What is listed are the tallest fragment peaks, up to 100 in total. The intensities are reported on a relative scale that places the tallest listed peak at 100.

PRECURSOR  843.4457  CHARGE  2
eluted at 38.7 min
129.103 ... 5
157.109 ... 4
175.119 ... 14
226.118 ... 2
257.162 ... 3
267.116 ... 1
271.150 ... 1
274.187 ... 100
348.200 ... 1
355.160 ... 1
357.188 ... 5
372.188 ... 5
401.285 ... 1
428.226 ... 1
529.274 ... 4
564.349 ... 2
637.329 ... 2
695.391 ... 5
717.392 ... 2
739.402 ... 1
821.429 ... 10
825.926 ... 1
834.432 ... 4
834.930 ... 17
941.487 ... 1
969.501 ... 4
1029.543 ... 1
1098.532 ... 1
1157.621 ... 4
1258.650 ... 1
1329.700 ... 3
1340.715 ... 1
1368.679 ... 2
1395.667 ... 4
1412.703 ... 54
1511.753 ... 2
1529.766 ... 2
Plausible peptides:
- RAEATPLTEQSIDVR, very strong, 99%
Modifications: none
Molecular formula: C70H120N22O26
Error: +1.4 ppm
Share of listed intensity explained: 83%
From protein: Alpha-2-macroglobulin (MXAN_0585, Q1DES0)
Taxon: Myxococcus xanthus
Measured neutral mass: 1684.877 Da
Matched peaks:
157.109	y1-H2O
175.119	y1
257.162	y2-NH3
274.187	y2
357.188	b3
372.188	y3-NH3
428.226	b4
529.274	b5
717.392	y6
834.432	prec-H2O 2+
834.930	prec-NH3 2+
969.501	b9
1157.621	y10
1329.700	y12
1395.667	b13-NH3
1412.703	b13

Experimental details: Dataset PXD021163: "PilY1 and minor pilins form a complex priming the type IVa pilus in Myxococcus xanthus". Sample organism: Myxococcus xanthus DK 1622. Sample details: strain: DK1622 derivative. The protease here was trypsin. The measurements were made on Q Exactive.